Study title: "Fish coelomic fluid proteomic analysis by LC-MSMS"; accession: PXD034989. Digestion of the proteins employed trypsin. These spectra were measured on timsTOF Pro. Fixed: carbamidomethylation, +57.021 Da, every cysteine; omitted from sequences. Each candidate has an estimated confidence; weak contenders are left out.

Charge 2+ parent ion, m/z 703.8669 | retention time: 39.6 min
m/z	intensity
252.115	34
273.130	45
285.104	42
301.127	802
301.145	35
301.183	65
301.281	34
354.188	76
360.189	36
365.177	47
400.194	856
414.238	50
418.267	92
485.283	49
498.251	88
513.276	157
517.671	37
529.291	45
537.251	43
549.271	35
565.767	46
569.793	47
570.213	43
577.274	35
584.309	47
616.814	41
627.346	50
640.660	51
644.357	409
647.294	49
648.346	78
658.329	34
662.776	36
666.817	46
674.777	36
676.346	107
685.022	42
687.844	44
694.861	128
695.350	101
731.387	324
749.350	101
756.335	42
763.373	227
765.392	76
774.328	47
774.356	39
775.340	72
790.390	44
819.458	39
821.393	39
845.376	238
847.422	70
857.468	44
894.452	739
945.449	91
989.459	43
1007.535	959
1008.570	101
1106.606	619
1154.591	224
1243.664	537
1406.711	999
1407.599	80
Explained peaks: 418.267 is y4; 644.357 is y6; 731.387 is y7; 894.452 is y8; 1007.535 is y9; 1106.606 is y10; 1243.664 is y11; 301.127 is b2; 400.194 is b3; 513.276 is b4; 676.346 is b5; 763.373 is b6; 989.459 is b8; 529.291 is y5-H2O; 658.329 is b5-H2O; 273.130 is a2; 485.283 is a4; 648.346 is a5; 694.861 is prec-H2O(2+); 695.350 is prec-NH3(2+); 498.251 is internal-PETGL
Suggested sequence: YHVIYSPETGLK (confident, 99%)
Modified residues: none; Calculated mass: 1405.7242 Da; Error: -3.5 ppm; Share of listed intensity explained: 65%; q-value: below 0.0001; Protein: Uncharacterized protein si:ch211-288g17.4 (si:ch211-288g17.4, A0A6P6LUS9); Protein positions: 148-159; Observed mass: 1405.719 Da